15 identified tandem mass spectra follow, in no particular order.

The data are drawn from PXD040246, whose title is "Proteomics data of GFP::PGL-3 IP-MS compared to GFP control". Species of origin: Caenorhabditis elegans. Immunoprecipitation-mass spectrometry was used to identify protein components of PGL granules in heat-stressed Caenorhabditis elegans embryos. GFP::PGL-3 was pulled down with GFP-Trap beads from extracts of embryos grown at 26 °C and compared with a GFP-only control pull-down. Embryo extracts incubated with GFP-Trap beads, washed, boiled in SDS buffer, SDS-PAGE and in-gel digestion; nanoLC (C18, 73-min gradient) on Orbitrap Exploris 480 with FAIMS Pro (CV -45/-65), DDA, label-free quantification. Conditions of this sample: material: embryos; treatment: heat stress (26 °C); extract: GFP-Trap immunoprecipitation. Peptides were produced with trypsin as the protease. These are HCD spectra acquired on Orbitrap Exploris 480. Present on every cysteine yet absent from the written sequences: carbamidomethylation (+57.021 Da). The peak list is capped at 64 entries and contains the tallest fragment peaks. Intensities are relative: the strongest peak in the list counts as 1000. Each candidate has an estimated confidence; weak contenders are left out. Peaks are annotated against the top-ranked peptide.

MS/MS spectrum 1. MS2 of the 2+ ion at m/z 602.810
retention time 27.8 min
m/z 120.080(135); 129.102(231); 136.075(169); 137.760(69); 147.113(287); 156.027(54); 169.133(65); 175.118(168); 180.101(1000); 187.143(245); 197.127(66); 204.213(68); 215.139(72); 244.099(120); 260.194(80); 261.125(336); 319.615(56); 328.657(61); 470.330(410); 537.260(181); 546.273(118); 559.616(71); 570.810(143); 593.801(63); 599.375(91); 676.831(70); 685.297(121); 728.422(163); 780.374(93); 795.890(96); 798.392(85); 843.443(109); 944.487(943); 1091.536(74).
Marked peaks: {"147.113": "y1 +K", "260.194": "y2 +I", "470.330": "y4 +PI", "599.375": "y5 +E", "728.422": "y6 +E", "843.443": "y7 +D", "944.487": "y8 +T", "1091.536": "y9 +M[Oxidation]", "546.273": "y9++", "261.125": "b2 +IM[Oxidation]", "129.102": "y1-H2O", "537.260": "y9-H2O++", "197.127": "b2-CH4SO", "570.810": "p-CH4SO++", "593.801": "p-H2O++"}
Putative peptide: IM[Oxidation]TDEEPIIK [0.99]

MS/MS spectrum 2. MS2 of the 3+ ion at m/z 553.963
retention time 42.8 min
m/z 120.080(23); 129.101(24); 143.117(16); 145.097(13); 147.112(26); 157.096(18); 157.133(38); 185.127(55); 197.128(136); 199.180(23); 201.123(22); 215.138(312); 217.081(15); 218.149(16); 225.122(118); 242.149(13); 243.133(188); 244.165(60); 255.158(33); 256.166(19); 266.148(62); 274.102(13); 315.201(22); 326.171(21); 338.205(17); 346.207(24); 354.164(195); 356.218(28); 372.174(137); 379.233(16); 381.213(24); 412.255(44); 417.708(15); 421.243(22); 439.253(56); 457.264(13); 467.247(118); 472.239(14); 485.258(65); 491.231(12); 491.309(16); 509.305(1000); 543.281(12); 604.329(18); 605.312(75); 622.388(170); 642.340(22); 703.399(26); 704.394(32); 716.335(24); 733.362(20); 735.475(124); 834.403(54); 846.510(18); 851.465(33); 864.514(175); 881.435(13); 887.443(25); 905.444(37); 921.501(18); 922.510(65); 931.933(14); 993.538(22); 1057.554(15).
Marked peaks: {"147.112": "y1 +K", "218.149": "y2 +A", "346.207": "y3 +Q", "733.362": "y6 +QCV", "834.403": "y7 +T", "417.708": "y7++", "905.444": "y8 +A", "157.096": "b2 +VG", "472.239": "b5 +DTV", "642.340": "b7 +LG", "201.123": "y2-NH3", "716.335": "y6-NH3", "887.443": "y8-H2O", "129.101": "a2"}
Putative peptide: VGDTVLGIATQCVQAK [0.90]

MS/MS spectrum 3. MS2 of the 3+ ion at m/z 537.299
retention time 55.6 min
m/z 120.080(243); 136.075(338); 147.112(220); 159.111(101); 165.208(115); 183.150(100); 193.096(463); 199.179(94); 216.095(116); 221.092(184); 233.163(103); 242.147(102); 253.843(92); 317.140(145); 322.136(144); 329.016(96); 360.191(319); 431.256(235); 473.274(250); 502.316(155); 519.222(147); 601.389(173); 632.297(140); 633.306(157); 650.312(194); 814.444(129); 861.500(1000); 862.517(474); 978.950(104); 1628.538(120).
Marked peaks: {"147.112": "y1 +K", "502.316": "y4 +LLE", "601.389": "y5 +V", "861.500": "y7 +PY", "431.256": "y7++", "221.092": "b2 +GY", "322.136": "b3 +T", "650.312": "b6 +SQI", "519.222": "b5-H2O", "632.297": "b6-H2O", "193.096": "a2", "216.095": "internal SQ", "242.147": "internal QI", "360.191": "internal VPY", "473.274": "internal IVPY", "136.075": "Imm-Y"}
Putative peptide: GYTSQIVPYVLLEK [0.99]

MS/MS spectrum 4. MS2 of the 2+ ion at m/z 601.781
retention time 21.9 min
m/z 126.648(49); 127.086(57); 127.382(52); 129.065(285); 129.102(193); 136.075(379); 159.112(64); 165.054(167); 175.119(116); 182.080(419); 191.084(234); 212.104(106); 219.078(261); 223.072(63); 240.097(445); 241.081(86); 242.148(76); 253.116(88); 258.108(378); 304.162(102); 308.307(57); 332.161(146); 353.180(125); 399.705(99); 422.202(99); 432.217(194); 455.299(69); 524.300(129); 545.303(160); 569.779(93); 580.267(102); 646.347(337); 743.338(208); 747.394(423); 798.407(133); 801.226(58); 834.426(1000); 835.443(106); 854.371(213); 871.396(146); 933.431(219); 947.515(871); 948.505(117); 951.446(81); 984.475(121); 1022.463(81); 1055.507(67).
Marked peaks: {"422.202": "y4", "580.267": "y6 +GT", "743.338": "y7 +Y", "871.396": "y8 +Q", "984.475": "y9 +I", "1055.507": "y10 +A", "219.078": "b2 +M[Oxidation]A", "332.161": "b3 +I", "129.102": "y1-H2O", "854.371": "y8-NH3", "191.084": "a2", "304.162": "a3", "569.779": "p-CH4SO++", "136.075": "Imm-Y"}
Putative peptide: M[Oxidation]AIQYGTGSMK [0.99]

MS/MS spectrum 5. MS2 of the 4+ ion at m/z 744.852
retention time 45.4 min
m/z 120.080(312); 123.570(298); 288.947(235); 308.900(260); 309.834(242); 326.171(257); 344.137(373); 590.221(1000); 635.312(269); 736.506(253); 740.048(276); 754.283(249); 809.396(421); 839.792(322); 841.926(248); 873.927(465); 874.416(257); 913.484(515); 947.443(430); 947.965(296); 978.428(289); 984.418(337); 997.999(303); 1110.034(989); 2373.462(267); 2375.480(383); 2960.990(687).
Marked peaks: {"635.312": "y5", "809.396": "y14++", "873.927": "y15++ +E", "947.443": "y16++ +F", "1110.034": "y19++ +PEV", "590.221": "b5", "984.418": "b9", "326.171": "internal PEV", "120.080": "Imm-F"}
Putative peptide: AQENM[Oxidation]PAPEVFEGINQQVVEDACKEK [0.90]

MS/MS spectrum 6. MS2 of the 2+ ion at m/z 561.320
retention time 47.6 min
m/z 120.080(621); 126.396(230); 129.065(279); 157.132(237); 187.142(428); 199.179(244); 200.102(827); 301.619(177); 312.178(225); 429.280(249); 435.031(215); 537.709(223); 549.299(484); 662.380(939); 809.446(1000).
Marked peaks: {"549.299": "y5", "662.380": "y6 +L", "809.446": "y7 +F", "129.065": "b2 +GA", "200.102": "b3 +A", "120.080": "Imm-F"}
Putative peptide: GAALFLSSISR [0.99]

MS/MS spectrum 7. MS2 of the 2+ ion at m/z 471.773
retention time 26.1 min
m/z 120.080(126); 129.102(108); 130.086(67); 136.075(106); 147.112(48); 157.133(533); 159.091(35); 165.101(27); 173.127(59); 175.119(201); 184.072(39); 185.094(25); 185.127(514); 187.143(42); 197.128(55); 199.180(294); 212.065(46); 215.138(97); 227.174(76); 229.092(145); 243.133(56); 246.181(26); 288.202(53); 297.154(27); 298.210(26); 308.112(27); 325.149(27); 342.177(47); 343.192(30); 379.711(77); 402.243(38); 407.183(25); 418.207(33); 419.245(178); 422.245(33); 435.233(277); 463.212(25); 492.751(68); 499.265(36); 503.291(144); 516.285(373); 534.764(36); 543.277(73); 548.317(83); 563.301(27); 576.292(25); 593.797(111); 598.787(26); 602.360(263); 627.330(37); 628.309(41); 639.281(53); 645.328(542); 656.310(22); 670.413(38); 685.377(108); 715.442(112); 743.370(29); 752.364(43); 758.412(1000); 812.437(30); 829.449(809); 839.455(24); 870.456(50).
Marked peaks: {"175.119": "y1 +R", "288.202": "y2 +I", "402.243": "y3 +N", "516.285": "y4 +N", "645.328": "y5 +E", "758.412": "y6 +L", "379.711": "y6++", "829.449": "y7 +A", "185.127": "b2 +IA", "298.210": "b3 +L", "499.265": "y4-NH3", "157.133": "a2", "215.138": "internal LE-CO", "229.092": "internal NN", "243.133": "internal LE", "342.177": "internal NNI"}
Putative peptide: IALENNIR [0.99]

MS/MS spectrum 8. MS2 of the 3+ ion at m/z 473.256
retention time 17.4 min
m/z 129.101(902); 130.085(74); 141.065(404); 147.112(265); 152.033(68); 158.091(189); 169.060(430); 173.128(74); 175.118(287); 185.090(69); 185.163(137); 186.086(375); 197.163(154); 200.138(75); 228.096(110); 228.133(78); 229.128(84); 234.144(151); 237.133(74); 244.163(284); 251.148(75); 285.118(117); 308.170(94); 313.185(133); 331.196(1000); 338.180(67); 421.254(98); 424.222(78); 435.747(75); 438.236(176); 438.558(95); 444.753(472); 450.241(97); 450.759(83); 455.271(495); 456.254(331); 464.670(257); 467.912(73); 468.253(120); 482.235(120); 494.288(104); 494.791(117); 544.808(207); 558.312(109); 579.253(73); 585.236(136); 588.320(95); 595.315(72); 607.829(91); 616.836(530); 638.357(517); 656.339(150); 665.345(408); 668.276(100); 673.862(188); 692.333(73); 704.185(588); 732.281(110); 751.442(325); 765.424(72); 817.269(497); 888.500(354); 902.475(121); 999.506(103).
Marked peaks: {"147.112": "y1 +K", "234.144": "y2 +S", "331.196": "y3 +P", "468.253": "y4 +H", "638.357": "y6 +GI", "751.442": "y7 +I", "888.500": "y8 +H", "444.753": "y8++", "494.288": "y9++ +V", "544.808": "y10++ +T", "588.320": "y11++ +S", "616.836": "y12++ +G", "673.862": "y13++ +N", "186.086": "b2 +AN", "129.101": "y1-H2O", "130.085": "y1-NH3", "313.185": "y3-H2O", "450.241": "y4-H2O", "435.747": "y8-H2O++", "607.829": "y12-H2O++", "665.345": "y13-NH3++", "169.060": "b2-NH3", "158.091": "a2", "185.090": "internal PS", "237.133": "internal VH", "251.148": "internal HI", "308.170": "internal HIG", "338.180": "internal TVH", "421.254": "internal HIGI", "494.791": "y9++ isotope"}
Putative peptide: ANGSTVHIGIHPSK [0.99]

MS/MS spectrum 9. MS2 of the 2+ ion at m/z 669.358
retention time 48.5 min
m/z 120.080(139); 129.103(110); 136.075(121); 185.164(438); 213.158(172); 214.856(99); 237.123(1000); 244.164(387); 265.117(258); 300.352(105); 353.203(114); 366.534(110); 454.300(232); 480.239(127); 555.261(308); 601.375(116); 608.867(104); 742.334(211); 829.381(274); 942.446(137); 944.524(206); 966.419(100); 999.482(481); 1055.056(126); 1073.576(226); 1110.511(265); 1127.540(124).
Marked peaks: {"244.164": "y2 +PK", "454.300": "y4 +PI", "1073.576": "y9", "265.117": "b2 +TY", "129.103": "y1-H2O", "237.123": "a2", "120.080": "Imm-F", "136.075": "Imm-Y"}
Putative peptide: TYETEIFPIPK [0.90]

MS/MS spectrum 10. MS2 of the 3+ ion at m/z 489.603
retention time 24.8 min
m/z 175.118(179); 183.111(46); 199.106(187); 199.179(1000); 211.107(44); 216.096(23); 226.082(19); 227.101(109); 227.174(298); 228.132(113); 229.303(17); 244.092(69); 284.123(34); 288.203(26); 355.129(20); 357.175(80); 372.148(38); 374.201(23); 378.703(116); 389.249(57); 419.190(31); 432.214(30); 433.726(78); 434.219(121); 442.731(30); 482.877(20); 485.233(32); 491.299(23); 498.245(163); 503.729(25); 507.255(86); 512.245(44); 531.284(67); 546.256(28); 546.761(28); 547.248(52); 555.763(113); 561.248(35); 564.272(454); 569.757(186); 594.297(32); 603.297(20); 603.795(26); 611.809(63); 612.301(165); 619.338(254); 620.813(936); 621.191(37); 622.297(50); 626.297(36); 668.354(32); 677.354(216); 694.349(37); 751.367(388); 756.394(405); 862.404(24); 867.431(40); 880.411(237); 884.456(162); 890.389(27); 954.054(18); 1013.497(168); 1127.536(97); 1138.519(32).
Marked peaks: {"175.118": "y1 +R", "288.203": "y2 +I", "389.249": "y3 +T", "619.338": "y5 +ET", "756.394": "y6 +H", "378.703": "y6++", "884.456": "y7 +Q", "442.731": "y7++", "1013.497": "y8 +E", "507.255": "y8++", "1127.536": "y9 +N", "564.272": "y9++", "620.813": "y10++ +L", "677.354": "y11++ +I", "227.174": "b2 +II", "867.431": "y7-NH3", "433.726": "y7-H2O++", "434.219": "y7-NH3++", "498.245": "y8-H2O++", "555.763": "y9-NH3++", "611.809": "y10-H2O++", "612.301": "y10-NH3++", "668.354": "y11-H2O++", "199.179": "a2", "216.096": "internal NE-CO", "226.082": "internal NE-H2O", "228.132": "internal LN", "244.092": "internal NE", "357.175": "internal LNE", "372.148": "internal NEQ", "485.233": "internal LNEQ"}
Putative peptide: IILNEQHETTIR [0.99]

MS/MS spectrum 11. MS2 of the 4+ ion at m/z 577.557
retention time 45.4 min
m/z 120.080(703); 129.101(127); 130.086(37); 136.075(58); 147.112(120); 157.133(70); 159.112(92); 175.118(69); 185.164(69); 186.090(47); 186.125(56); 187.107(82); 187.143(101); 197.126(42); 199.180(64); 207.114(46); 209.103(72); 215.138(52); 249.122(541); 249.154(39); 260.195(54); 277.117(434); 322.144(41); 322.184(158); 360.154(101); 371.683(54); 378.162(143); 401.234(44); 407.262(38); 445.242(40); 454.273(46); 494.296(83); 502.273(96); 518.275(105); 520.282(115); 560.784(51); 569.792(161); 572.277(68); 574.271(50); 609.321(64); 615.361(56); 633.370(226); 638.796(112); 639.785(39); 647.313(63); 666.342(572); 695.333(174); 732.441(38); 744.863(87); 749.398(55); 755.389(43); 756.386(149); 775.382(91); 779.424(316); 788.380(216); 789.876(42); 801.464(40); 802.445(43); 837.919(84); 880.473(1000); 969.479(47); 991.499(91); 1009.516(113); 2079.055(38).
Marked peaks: {"175.118": "y1 +R", "518.275": "y4 +PM[Oxidation]V", "647.313": "y5 +E", "775.382": "y6 +Q", "574.271": "y9++ +DEK", "638.796": "y10++ +E", "695.333": "y11++ +L", "744.863": "y12++ +V", "788.380": "y13++ +S", "837.919": "y14++ +V", "209.103": "b2 +HA", "322.184": "b3 +I", "520.282": "b5 +PT", "633.370": "b6 +L", "732.441": "b7 +V", "454.273": "y4-CH4SO", "756.386": "y13-CH4SO++", "401.234": "b4-H2O", "502.273": "b5-H2O", "615.361": "b6-H2O", "801.464": "b8-H2O"}
Putative peptide: HAIPTLVSVLEDEKQEPM[Oxidation]VR [0.99]

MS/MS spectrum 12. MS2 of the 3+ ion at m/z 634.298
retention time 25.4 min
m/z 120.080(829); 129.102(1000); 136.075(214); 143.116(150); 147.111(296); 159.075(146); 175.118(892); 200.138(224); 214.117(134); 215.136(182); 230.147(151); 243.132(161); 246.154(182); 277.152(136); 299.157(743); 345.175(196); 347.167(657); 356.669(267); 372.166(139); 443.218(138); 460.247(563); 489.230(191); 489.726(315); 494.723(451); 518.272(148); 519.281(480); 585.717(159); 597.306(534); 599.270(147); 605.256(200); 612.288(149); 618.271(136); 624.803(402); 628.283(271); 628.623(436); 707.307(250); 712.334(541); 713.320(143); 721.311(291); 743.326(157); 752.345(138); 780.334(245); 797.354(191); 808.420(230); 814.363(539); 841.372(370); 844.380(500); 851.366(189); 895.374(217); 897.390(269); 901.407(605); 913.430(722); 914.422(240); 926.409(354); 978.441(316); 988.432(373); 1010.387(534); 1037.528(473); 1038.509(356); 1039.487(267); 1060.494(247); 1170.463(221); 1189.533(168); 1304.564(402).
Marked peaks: {"175.118": "y1 +R", "347.167": "y3 +GD", "460.247": "y4 +I", "597.306": "y5 +H", "299.157": "y5++", "712.334": "y6 +D", "356.669": "y6++", "841.372": "y7 +E", "988.432": "y8 +F", "494.723": "y8++", "844.380": "y14++", "901.407": "y15++ +N", "214.117": "b2 +VN", "743.326": "b6", "372.166": "b6++", "814.363": "b7 +A", "913.430": "b8 +V", "1060.494": "b9 +F", "1189.533": "b10 +E", "1304.564": "b11 +D", "721.311": "b12++ +H", "443.218": "y4-NH3", "797.354": "b14-H2O++", "628.283": "p-H2O+++", "628.623": "p-NH3+++", "120.080": "Imm-F"}
Putative peptide: VNEERDAVFEDHIGDR [0.99]

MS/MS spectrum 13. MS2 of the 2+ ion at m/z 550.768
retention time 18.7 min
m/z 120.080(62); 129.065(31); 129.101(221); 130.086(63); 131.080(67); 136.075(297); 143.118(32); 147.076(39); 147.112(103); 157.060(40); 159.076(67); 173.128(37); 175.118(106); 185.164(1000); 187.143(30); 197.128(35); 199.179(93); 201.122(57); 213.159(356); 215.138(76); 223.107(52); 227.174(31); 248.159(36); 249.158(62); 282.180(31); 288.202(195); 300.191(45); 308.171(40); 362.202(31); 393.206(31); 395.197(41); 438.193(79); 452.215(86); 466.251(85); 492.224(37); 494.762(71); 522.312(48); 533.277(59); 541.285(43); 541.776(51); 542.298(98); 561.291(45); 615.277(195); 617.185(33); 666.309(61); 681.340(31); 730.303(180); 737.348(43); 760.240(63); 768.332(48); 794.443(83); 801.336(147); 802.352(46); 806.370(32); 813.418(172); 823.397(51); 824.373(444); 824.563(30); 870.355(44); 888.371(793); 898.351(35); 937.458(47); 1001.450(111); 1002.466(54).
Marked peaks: {"147.112": "y1 +K", "248.159": "y2 +T", "395.197": "y3 +M[Oxidation]", "452.215": "y4 +G", "615.277": "y5 +Y", "730.303": "y6 +D", "801.336": "y7 +A", "888.371": "y8 +S", "1001.450": "y9 +L", "213.159": "b2 +VL", "300.191": "b3 +S", "129.101": "y1-H2O", "130.086": "y1-NH3", "666.309": "y6-CH4SO", "824.373": "y8-CH4SO", "870.355": "y8-H2O", "937.458": "y9-CH4SO", "492.224": "y9-H2O++", "282.180": "b3-H2O", "185.164": "a2", "131.080": "internal SA-CO", "159.076": "internal SA", "173.128": "internal LS-CO", "201.122": "internal LS", "136.075": "Imm-Y"}
Putative peptide: VLSADYGM[Oxidation]TK [0.99]

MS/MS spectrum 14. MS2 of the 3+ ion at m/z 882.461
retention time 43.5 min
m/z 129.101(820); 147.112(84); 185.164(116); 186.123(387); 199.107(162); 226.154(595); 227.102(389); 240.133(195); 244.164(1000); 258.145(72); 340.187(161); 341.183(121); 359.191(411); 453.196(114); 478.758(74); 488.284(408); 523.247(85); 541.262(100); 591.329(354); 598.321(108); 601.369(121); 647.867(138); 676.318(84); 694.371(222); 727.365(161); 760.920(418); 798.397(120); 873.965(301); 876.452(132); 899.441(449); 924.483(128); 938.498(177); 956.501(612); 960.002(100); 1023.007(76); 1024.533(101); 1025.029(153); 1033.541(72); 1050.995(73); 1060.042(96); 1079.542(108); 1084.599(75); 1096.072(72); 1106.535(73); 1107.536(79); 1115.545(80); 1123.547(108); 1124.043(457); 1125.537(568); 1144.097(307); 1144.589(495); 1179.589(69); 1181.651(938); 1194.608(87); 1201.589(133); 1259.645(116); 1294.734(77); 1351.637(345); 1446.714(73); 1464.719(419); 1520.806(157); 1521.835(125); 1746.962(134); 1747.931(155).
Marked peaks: {"147.112": "y1 +K", "244.164": "y2 +P", "488.284": "y4 +PF", "601.369": "y5 +I", "956.501": "y8 +PEE", "478.758": "y8++", "1084.599": "y9 +K", "1181.651": "y10 +P", "591.329": "y10++", "1294.734": "y11 +I", "647.867": "y11++", "1520.806": "y13 +PE", "760.920": "y13++", "873.965": "y15++ +PE", "924.483": "y16++ +T", "960.002": "y17++ +A", "1024.533": "y18++ +E", "1060.042": "y19++ +A", "1144.097": "y21++ +PA", "1194.608": "y22++ +T", "258.145": "b2 +KE", "359.191": "b3 +T", "598.321": "b6 +PAA", "727.365": "b7 +E", "798.397": "b8 +A", "899.441": "b9 +T", "1125.537": "b11 +PE", "1351.637": "b13 +PE", "676.318": "b13++", "1464.719": "b14 +I", "1023.007": "b19++", "1079.542": "b20++ +I", "1201.589": "b22++ +PF", "129.101": "y1-H2O", "226.154": "y2-H2O", "938.498": "y8-H2O", "240.133": "b2-H2O", "341.183": "b3-H2O", "1107.536": "b11-H2O", "1446.714": "b14-H2O", "876.452": "p-H2O+++", "199.107": "internal TP", "227.102": "internal PE", "340.187": "internal PEI", "453.196": "internal PEPE", "541.262": "internal PAAEAT", "694.371": "internal PKPEEI", "1025.029": "y18++ isotope", "1144.589": "y21++ isotope"}
Putative peptide: KETPAAEATPEPEIPKPEEIPFPK [0.99]

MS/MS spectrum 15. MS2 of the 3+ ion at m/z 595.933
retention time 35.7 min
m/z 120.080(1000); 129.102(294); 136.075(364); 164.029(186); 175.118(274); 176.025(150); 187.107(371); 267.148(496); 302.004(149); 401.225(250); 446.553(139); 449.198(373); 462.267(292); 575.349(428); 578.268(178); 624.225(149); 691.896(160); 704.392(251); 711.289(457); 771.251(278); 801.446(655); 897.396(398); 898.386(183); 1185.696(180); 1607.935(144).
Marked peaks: {"175.118": "y1 +R", "462.267": "y4 +SSI", "575.349": "y5 +L", "704.392": "y6 +E", "801.446": "y7 +P", "401.225": "y7++", "771.251": "b6", "136.075": "Imm-Y"}
Putative peptide: YESEM[Oxidation]DVDPELSSIR [0.90]